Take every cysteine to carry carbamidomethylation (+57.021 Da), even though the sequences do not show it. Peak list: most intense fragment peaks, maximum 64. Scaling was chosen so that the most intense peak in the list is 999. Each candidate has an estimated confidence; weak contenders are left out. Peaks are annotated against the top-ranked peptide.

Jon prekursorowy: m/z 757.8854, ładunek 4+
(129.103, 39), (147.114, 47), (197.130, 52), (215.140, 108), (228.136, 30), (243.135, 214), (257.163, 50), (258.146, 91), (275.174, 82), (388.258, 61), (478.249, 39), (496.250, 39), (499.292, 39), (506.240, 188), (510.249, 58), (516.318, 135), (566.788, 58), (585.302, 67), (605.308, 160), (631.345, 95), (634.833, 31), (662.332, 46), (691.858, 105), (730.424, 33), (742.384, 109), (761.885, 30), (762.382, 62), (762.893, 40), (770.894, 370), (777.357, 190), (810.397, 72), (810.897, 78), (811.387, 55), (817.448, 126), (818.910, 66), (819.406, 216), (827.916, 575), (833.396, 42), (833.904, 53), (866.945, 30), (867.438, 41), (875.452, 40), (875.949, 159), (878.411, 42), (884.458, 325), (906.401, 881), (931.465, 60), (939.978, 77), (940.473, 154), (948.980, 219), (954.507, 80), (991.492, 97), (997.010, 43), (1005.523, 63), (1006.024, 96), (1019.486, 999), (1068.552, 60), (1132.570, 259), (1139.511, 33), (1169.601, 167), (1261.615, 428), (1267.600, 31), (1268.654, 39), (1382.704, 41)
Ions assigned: 147.114 (y1 +K); 275.174 (y2 +Q); 388.258 (y3 +L); 516.318 (y4 +Q); 631.345 (y5 +D); 817.448 (y7 +SV); 954.507 (y8 +H); 1068.552 (y9 +N); 1169.601 (y10 +T); 585.302 (y10(2+)); 634.833 (y11(2+) +V); 1382.704 (y12 +N); 691.858 (y12(2+)); 742.384 (y13(2+) +T); 770.894 (y14(2+) +G); 827.916 (y15(2+) +N); 884.458 (y16(2+) +I); 948.980 (y17(2+) +E); 1005.523 (y18(2+) +L); 506.240 (b5); 605.308 (b6 +V); 662.332 (b7 +G); 777.357 (b8 +D); 906.401 (b9 +E); 1019.486 (b10 +I); 510.249 (b10(2+)); 1132.570 (b11 +L); 566.788 (b11(2+)); 1261.615 (b12 +E); 129.103 (y1-H2O); 257.163 (y2-H2O); 258.146 (y2-NH3); 499.292 (y4-NH3); 761.885 (y14-H2O(2+)); 762.382 (y14-NH3(2+)); 818.910 (y15-H2O(2+)); 819.406 (y15-NH3(2+)); 875.452 (y16-H2O(2+)); 875.949 (y16-NH3(2+)); 939.978 (y17-H2O(2+)); 940.473 (y17-NH3(2+)); 997.010 (y18-NH3(2+)); 878.411 (a9); 991.492 (a10); 215.140 (EI-CO internal); 228.136 (IN internal); 243.135 (EI internal); 1006.024 (y18(2+) iso1)
Match: (pyro)-QGSLHVGDEILEINGTNVTNHSVDQLQK [99%]
Mods: cyclisation to pyroglutamate on the N-terminus | Chemical formula: C128H206N38O47 | Theoretical neutral mass: 3027.4898 Da | Backbone bonds with an ion: 22 of 27 | Residues whose order the peaks leave open: Q1-H5, S22-V23

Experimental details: The sample was sourced from Homo sapiens. Digested with trypsin. Note that fragmentation was by HCD.